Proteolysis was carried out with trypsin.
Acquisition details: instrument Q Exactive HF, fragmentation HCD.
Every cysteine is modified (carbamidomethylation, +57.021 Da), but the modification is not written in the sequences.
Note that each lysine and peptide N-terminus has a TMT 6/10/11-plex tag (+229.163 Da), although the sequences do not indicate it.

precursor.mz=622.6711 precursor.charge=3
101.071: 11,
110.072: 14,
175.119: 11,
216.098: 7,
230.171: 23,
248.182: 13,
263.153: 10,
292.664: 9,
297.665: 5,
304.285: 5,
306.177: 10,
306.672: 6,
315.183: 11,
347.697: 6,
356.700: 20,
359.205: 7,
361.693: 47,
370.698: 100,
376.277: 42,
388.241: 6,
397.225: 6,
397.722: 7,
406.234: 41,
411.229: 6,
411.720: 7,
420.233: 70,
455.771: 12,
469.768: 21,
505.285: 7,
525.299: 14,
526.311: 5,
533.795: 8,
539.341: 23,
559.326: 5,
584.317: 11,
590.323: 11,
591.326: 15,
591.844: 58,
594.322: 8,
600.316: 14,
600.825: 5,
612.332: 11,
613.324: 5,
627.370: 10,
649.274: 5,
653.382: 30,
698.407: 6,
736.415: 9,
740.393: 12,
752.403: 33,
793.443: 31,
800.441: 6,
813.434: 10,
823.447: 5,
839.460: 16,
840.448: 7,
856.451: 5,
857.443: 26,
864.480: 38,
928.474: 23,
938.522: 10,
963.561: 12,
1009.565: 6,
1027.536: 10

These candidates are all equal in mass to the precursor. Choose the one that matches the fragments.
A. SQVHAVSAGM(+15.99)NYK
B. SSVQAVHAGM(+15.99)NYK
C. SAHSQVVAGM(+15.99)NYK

C, namely SAHSQVVAGM(+15.99)NYK.

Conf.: 99%
Ions assigned:
101.071  Q immonium
110.072  H immonium
216.098  internal-SQ
230.171  intact tag
263.153  b3²⁺
297.665  b4-H2O²⁺
306.672  b4²⁺
361.693  b5-H2O²⁺
370.698  b5²⁺
376.277  y1
388.241  b2
411.229  b6-H2O²⁺
411.720  b6-NH3²⁺
420.233  b6²⁺
469.768  b7²⁺
505.285  b8²⁺
525.299  b3
533.795  b9²⁺
539.341  y2
594.322  b4-H2O
612.332  b4
653.382  y3
740.393  b5
793.443  y5-CH4SO
839.460  b6
857.443  y5
864.480  y6-CH4SO
928.474  y6
938.522  b7
1009.565  b8
1027.536  y7